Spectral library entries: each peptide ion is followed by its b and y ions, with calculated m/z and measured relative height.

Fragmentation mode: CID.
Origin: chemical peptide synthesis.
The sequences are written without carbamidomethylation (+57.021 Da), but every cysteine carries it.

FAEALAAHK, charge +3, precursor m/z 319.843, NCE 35
147.113  9 [y1]
178.108  2 [y3^2]
213.627  16 [y4^2]
219.113  25 [b2]
270.169  4 [y5^2]
284.172  5 [y2]
305.687  10 [y6^2]
348.155  4 [b3]
355.209  20 [y3]
370.208  38 [y7^2]
405.727  100 [y8^2]
406.208  42 [b8^2]
419.193  22 [b4]
426.246  36 [y4]
532.277  10 [b5]
539.330  6 [y5]
610.367  6 [y6]

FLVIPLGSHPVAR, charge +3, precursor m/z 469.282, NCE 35
261.160  15 [b2]
360.228  8 [b3]
362.198  3 [y7^2]
418.741  2 [y8^2]
442.277  4 [y4]
523.809  17 [y10^2]
573.343  100 [y11^2]
579.336  1 [y5]
629.885  3 [y12^2]
723.390  5 [y7]

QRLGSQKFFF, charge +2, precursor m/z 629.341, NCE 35
285.167  3 [b2]
313.155  41 [y2]
399.733  4 [b7^2]
455.272  8 [b4]
460.223  4 [y3]
473.267  37 [b8^2]
542.305  4 [b5]
546.801  100 [b9^2]
565.311  4 [y9^2]
588.318  7 [y4]
670.363  13 [b6]
798.458  24 [b7]
803.409  1 [y6]
860.430  3 [y7]
945.526  25 [b8]
973.514  3 [y8]
1092.595  6 [b9]

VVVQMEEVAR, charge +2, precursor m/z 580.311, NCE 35
175.119  3 [y1]
199.144  22 [b2]
246.156  10 [y2]
298.213  11 [b3]
345.224  8 [y3]
426.271  9 [b4]
431.708  6 [y7^2]
474.267  14 [y4]
481.242  100 [y8^2]
530.776  5 [y9^2]
557.312  15 [b5]
603.310  33 [y5]
686.354  6 [b6]
734.350  60 [y6]
815.397  6 [b7]
862.409  51 [y7]
914.465  9 [b8]
961.477  71 [y8]
985.502  8 [b9]
1060.546  2 [y9]

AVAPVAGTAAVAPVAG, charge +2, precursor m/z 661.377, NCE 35
242.150  6 [b3]
339.203  9 [b4]
343.198  33 [y4]
414.235  87 [y5]
438.271  13 [b5]
509.308  14 [b6]
513.303  9 [y6]
566.330  12 [b7]
584.340  29 [y7]
655.377  2 [y8]
667.377  4 [b8]
738.414  28 [b9]
756.425  16 [y9]
809.452  19 [b10]
813.446  20 [y10]
884.484  29 [y11]
908.520  100 [b11]
979.557  59 [b12]
983.552  1 [y12]
1076.610  2 [b13]
1080.605  16 [y13]
1175.678  12 [b14]

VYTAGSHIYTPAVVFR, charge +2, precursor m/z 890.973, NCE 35
322.187  2 [y2]
421.256  5 [y3]
520.324  4 [y4]
579.277  2 [b6]
601.838  11 [y10^2]
631.314  1 [b12^2]
645.354  4 [y11^2]
673.864  5 [y12^2]
680.848  4 [b13^2]
688.414  46 [y6]
709.383  12 [y13^2]
716.336  20 [b7]
730.383  5 [b14^2]
759.907  34 [y14^2]
789.462  29 [y7]
803.917  2 [b15^2]
829.420  46 [b8]
841.438  8 [y15^2]
952.525  100 [y8]
992.484  15 [b9]
1065.609  43 [y9]
1093.531  16 [b10]
1202.668  26 [y10]
1261.621  2 [b12]
1289.700  5 [y11]
1346.722  10 [y12]
1360.690  5 [b13]
1417.759  2 [y13]
1459.758  4 [b14]
1518.806  2 [y14]
1606.826  4 [b15]

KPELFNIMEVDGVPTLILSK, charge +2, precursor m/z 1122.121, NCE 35
347.229  8 [y3]
460.313  11 [y4]
468.282  3 [b4]
573.397  5 [y5]
601.318  5 [b10^2]
615.350  16 [b5]
635.866  3 [y12^2]
674.445  5 [y6]
687.342  5 [b12^2]
729.393  16 [b6]
736.876  5 [b13^2]
757.929  5 [y14^2]
771.497  86 [y7]
785.403  5 [b14^2]
814.950  8 [y15^2]
835.927  3 [b15^2]
842.477  32 [b7]
870.566  14 [y8]
888.484  14 [y16^2]
892.469  11 [b16^2]
927.587  73 [y9]
945.026  8 [y17^2]
949.011  11 [b17^2]
973.518  27 [b8]
1005.553  11 [b18^2]
1009.548  8 [y18^2]
1042.614  49 [y10]
1049.069  22 [b19^2]
1058.074  62 [y19^2]
1102.560  35 [b9]
1141.683  22 [y11]
1201.629  24 [b10]
1270.725  30 [y12]
1316.656  65 [b11]
1373.677  5 [b12]
1401.766  59 [y13]
1472.745  100 [b13]
1514.850  11 [y14]
1628.893  14 [y15]
1670.846  5 [b15]
1775.961  8 [y16]
1783.930  11 [b16]
1889.045  8 [y17]
1897.014  14 [b17]

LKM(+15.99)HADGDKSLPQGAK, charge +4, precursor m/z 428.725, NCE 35
147.113  3 [y1]
218.150  1 [y2]
242.186  7 [b2]
250.645  30 [y5^2]
263.644  8 [b4^2]
275.171  7 [y3]
299.163  14 [b5^2]
307.187  3 [y6^2]
334.186  1 [y10^3]
338.168  3 [b9^3]
350.703  12 [y7^2]
356.676  8 [b6^2]
367.178  4 [b10^3]
372.528  4 [y11^3]
385.187  4 [b7^2]
389.222  16 [b3]
396.207  49 [y12^3]
403.230  7 [y4]
404.873  39 [b11^3]
414.751  8 [y8^2]
437.224  1 [b12^3]
441.893  4 [y13^3]
442.700  7 [b8^2]
472.264  3 [y9^2]
479.910  8 [b13^3]
490.905  58 [y14^3]
498.917  9 [b14^3]
500.283  100 [y5]
506.748  30 [b9^2]
522.596  16 [b15^3]
526.281  11 [b4]
533.603  50 [y15^3]
550.264  11 [b10^2]
558.288  31 [y11^2]
593.807  22 [y12^2]
597.318  4 [b5]
606.806  20 [b11^2]
613.367  5 [y6]
662.336  3 [y13^2]
700.399  8 [y7]
719.361  3 [b13^2]
735.854  3 [y14^2]
747.872  3 [b14^2]
884.393  4 [b8]

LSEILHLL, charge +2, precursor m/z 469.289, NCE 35
201.123  38 [b2]
245.186  12 [y2]
330.166  19 [b3]
347.200  3 [b6^2]
369.231  5 [y6^2]
382.245  36 [y3]
403.742  32 [b7^2]
412.747  22 [y7^2]
443.250  27 [b4]
495.329  51 [y4]
556.334  11 [b5]
608.413  40 [y5]
693.393  18 [b6]
737.456  100 [y6]
806.477  29 [b7]
824.488  40 [y7]

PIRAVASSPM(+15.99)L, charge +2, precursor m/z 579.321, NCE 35
279.137  6 [y2]
367.245  6 [b3]
376.190  91 [y3]
391.730  3 [b8^2]
438.282  4 [b4]
440.256  6 [b9^2]
463.222  28 [y4]
474.253  2 [y9^2]
513.774  84 [b10^2]
530.795  2 [y10^2]
537.351  28 [b5]
550.254  9 [y5]
608.388  43 [b6]
621.291  17 [y6]
695.420  34 [b7]
720.360  4 [y7]
782.452  100 [b8]
791.397  3 [y8]
879.505  2 [b9]
947.498  5 [y9]
1026.540  3 [b10]

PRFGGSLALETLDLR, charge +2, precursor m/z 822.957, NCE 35
254.161  1 [b2]
288.203  41 [y2]
403.230  1 [y3]
602.305  2 [b6]
617.362  8 [y5]
679.359  4 [b13^2]
715.389  2 [b7]
746.404  3 [y6]
774.431  3 [y14^2]
786.426  4 [b8]
859.488  3 [y7]
899.510  3 [b9]
930.525  4 [y8]
1028.552  13 [b10]
1043.609  8 [y9]
1129.600  1 [b11]
1130.642  2 [y10]
1187.663  2 [y11]
1242.684  3 [b12]
1244.684  4 [y12]
1357.711  100 [b13]
1391.753  8 [y13]
1470.795  6 [b14]

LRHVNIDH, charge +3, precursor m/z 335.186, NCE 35
156.077  30 [y1]
204.129  11 [b3^2]
253.664  20 [b4^2]
270.192  10 [b2]
271.104  16 [y2]
299.153  27 [y5^2]
310.685  38 [b5^2]
367.683  15 [y6^2]
384.188  27 [y3]
407.251  100 [b3]
424.741  44 [b7^2]
445.733  8 [y7^2]
498.231  52 [y4]
506.320  8 [b4]
597.299  6 [y5]
620.363  3 [b5]

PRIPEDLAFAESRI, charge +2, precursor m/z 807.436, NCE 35
254.161  7 [b2]
367.245  6 [b3]
375.235  20 [y3]
520.282  2 [b9^2]
575.315  2 [y5]
593.341  11 [b5]
620.322  2 [b11^2]
708.367  100 [b6]
722.383  6 [y6]
741.889  19 [b13^2]
793.420  17 [y7]
821.452  4 [b7]
892.489  7 [b8]
906.504  96 [y8]
1021.531  11 [y9]
1039.557  9 [b9]
1110.594  6 [b10]
1239.637  41 [b11]
1247.627  28 [y11]
1360.711  13 [y12]

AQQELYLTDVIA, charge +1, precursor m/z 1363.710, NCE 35
733.352  3 [b6]
846.436  7 [b7]
947.483  11 [b8]
1062.510  11 [b9]
1161.579  86 [b10]
1274.663  100 [b11]